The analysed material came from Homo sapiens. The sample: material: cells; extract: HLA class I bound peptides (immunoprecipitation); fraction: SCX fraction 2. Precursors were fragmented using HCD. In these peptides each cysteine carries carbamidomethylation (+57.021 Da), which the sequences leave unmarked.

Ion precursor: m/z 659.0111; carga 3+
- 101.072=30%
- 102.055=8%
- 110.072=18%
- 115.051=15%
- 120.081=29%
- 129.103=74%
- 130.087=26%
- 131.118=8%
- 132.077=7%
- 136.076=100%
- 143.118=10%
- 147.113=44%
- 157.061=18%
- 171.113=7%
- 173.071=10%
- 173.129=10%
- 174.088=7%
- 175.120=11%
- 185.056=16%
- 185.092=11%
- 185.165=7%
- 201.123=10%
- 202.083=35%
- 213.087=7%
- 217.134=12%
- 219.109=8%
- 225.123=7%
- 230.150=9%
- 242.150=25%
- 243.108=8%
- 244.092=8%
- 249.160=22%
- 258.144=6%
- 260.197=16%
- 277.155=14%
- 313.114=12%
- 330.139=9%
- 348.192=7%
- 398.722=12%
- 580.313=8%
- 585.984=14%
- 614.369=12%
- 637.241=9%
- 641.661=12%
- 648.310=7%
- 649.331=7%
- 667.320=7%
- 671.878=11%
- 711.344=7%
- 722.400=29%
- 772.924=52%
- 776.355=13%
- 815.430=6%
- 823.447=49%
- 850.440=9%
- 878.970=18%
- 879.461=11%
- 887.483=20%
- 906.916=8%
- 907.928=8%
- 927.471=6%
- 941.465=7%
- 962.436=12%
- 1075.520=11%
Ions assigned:
101.07	immonium Q
129.10	y1-H2O
130.09	y1-NH3
147.11	y1
174.09	a2
185.06	b2-NH3
202.08	b2
260.20	y2
313.11	b3-NH3
330.14	b3
614.37	y10++
671.88	y11++
722.40	y12++
772.92	y13++
823.45	y14++
878.97	y15-NH3++
887.48	y15++
Interpretation: SNQTTTDNLRQTLNQLK [0.99]
Modified residues: none; Calculated mass: 1974.0130 Da; Precursor error: -0.8 ppm; Matched intensity: 44%